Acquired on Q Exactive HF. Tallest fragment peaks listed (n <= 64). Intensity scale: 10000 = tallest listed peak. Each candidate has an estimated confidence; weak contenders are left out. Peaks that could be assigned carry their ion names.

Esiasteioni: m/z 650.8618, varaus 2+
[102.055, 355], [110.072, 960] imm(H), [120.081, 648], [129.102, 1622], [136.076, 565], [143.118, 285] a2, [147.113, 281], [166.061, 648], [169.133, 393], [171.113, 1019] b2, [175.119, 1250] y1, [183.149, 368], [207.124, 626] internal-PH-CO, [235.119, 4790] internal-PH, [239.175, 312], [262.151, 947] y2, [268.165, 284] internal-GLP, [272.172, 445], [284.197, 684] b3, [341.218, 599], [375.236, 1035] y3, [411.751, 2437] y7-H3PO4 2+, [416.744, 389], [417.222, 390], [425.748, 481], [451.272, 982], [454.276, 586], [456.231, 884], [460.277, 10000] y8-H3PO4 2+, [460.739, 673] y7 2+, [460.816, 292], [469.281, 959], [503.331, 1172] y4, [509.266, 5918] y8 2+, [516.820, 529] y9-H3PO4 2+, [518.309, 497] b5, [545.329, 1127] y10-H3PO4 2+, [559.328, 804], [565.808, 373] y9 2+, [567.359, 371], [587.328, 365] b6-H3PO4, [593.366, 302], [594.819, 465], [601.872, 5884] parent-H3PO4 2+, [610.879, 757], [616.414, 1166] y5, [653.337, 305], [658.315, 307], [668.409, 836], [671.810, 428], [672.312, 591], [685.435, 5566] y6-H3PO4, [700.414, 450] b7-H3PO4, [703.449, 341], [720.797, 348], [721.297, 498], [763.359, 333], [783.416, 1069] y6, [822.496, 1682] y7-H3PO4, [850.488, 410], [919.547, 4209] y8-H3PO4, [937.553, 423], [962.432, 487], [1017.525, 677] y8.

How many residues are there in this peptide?
Residue count: 11.

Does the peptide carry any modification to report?
Yep: phosphorylation on S6.

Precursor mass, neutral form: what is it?
Result 1299.709 Da; calc: (m/z − 1.00728) × 2.

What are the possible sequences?
IGLPHS[+79.9663]IKLSR
ID confidence: 99%

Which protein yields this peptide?
RNA-binding protein 39 (RBM39, Q14498), residues 112 to 122.

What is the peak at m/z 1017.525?
The peak at m/z 1017.525 belongs to y8, i.e. the last 8 residues (PHSIKLSR), charge 1+.

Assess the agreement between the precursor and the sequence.
m/z (calc) = 650.8605; error = +2.0 ppm.

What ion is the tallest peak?
m/z 460.277 represents y8-H3PO4 2+, namely the last 8 residues (PHSIKLSR), charge 2+ after loss of phosphoric acid.